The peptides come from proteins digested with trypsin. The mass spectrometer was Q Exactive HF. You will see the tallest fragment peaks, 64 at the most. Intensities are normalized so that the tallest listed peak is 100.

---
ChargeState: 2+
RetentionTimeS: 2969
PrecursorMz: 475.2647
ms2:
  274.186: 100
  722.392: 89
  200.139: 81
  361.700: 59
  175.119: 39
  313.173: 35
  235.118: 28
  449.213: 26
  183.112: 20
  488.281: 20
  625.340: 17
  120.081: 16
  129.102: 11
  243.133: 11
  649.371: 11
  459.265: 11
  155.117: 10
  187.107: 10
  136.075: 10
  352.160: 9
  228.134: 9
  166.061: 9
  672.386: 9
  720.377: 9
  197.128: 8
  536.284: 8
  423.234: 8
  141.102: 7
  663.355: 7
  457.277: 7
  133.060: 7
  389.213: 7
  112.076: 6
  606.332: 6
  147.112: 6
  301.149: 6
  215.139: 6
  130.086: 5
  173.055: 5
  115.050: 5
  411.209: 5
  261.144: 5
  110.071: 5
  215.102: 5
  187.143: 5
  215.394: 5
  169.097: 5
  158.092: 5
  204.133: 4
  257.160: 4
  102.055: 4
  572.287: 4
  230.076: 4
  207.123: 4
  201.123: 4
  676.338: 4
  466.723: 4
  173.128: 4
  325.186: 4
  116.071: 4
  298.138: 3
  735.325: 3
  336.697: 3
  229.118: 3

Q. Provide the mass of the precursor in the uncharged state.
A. It comes to 948.515 Da, via (m/z − 1.00728) × 2.

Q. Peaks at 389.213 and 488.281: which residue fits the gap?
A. gap=99.068; residue=valine (V); residue mass=99.068

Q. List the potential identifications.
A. NLPHVDVR
Estimated confidence: 99%

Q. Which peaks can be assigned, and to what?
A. 175.12 -> y1 | 274.19 -> y2 | 389.21 -> y3 | 488.28 -> y4 | 625.34 -> y5 | 313.17 -> y5^2 | 722.39 -> y6 | 361.70 -> y6^2 | 228.13 -> b2 | 325.19 -> b3 | 676.34 -> b6 | 158.09 -> y1-17 | 257.16 -> y2-17 | 200.14 -> a2 | 187.11 -> int VD-28 | 207.12 -> int PH-28 | 215.10 -> int VD | 235.12 -> int PH | 352.16 -> int HVD | 449.21 -> int PHVD | 110.07 -> imm. H

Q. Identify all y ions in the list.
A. y1, y2, y3, y4, y5 and y6.

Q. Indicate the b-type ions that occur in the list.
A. b2, b3 and b6.